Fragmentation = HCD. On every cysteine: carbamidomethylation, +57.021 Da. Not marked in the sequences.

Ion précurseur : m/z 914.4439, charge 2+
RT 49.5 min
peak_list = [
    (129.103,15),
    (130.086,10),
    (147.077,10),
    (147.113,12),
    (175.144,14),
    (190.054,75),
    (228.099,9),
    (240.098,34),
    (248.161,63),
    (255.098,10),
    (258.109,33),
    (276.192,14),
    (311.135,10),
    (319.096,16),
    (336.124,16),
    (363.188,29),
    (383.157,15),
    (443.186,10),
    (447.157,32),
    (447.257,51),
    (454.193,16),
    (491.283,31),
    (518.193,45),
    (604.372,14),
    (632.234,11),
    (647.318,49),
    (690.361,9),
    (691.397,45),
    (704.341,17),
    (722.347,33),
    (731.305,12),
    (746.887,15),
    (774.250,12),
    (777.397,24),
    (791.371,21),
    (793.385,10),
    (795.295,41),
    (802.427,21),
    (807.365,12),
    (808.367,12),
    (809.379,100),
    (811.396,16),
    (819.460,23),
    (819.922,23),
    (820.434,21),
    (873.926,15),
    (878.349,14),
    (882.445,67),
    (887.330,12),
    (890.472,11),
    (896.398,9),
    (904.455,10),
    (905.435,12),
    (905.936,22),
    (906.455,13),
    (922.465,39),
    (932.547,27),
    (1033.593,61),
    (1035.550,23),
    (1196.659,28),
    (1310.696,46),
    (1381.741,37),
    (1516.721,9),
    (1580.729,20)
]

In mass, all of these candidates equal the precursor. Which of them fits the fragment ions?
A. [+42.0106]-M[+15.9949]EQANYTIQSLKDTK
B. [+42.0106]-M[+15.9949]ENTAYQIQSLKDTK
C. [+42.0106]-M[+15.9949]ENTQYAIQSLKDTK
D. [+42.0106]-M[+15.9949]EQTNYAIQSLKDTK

A; [+42.0106]-M[+15.9949]EQANYTIQSLKDTK. b and y ions matched in the spectrum: 20 for A, 12 for B, 12 for C and 14 for D.

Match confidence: 99%
Fragment ions: 129.10 (y1-H2O+), 130.09 (y1-NH3+), 147.11 (y1+), 190.05 (b1+), 240.10 (internal-EQ-H2O), 248.16 (y2+), 255.10 (b2-CH4SO+), 258.11 (internal-EQ), 319.10 (b2+), 363.19 (y3+), 383.16 (b3-CH4SO+), 443.19 (internal-EQAN), 447.16 (b3+), 454.19 (b4-CH4SO+), 491.28 (y4+), 518.19 (b4+), 604.37 (y5+), 632.23 (b5+), 691.40 (y6+), 731.31 (b6-CH4SO+), 746.89 (y13-NH3++), 795.30 (b6+), 802.43 (y7-NH3+), 819.46 (y7+), 819.92 (y14++), 882.45 (prec-CH4SO++), 905.44 (prec-H2O++), 905.94 (prec-NH3++), 932.55 (y8+), 1033.59 (y9+), 1196.66 (y10+), 1310.70 (y11+), 1381.74 (y12+), 1580.73 (b13+)